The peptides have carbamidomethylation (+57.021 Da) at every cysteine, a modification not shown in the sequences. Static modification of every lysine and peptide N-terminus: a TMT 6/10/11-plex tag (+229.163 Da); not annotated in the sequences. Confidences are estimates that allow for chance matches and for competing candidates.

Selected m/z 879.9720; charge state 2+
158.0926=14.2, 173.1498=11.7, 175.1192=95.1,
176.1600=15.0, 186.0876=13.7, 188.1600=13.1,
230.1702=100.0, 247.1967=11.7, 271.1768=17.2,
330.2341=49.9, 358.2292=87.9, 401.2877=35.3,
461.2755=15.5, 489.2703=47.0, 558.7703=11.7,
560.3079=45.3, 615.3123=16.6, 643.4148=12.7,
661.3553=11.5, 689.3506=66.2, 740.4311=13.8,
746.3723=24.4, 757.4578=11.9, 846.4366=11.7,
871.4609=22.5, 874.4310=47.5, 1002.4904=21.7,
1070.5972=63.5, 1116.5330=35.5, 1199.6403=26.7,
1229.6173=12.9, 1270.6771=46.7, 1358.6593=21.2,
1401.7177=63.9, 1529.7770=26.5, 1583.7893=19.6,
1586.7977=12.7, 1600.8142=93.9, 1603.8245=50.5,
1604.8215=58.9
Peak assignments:
158.0926: y1-NH3
175.1192: y1
186.0876: int GQ
230.1702: intact tag
271.1768: y2-NH3
330.2341: a1
358.2292: b1
401.2877: y3
461.2755: a2
489.2703: b2
560.3079: b3
643.4148: y5
661.3553: a4
689.3506: b4
740.4311: y6-NH3
746.3723: b5
757.4578: y6
846.4366: a6
871.4609: parent-NH3²⁺
874.4310: b6
1002.4904: b7
1070.5972: y9
1116.5330: b8
1199.6403: y10
1229.6173: b9
1270.6771: y11
1358.6593: b10
1401.7177: y12
Leading candidate: QMAEGQQNLELIR (prob. 99%)
PTMs: only the fixed ones; Formula: C71[13C]4H128N21[15N]O24S; Cleavages seen: 11 of 12; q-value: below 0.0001; Protein match: LYR motif-containing protein 4 homolog (bcn92, O46098); Position in protein: 53-65; Observed mass: 1757.929 Da

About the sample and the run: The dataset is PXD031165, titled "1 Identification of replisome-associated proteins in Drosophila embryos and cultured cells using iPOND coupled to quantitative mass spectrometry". The origin of the sample is Drosophila melanogaster. Sample details: extract: iPOND streptavidin pull-down of EdU-labelled nascent chromatin; multiplexed conditions: EdU pulse and thymidine chase replicates. Proteolytic enzyme: trypsin. Fragmentation | HCD.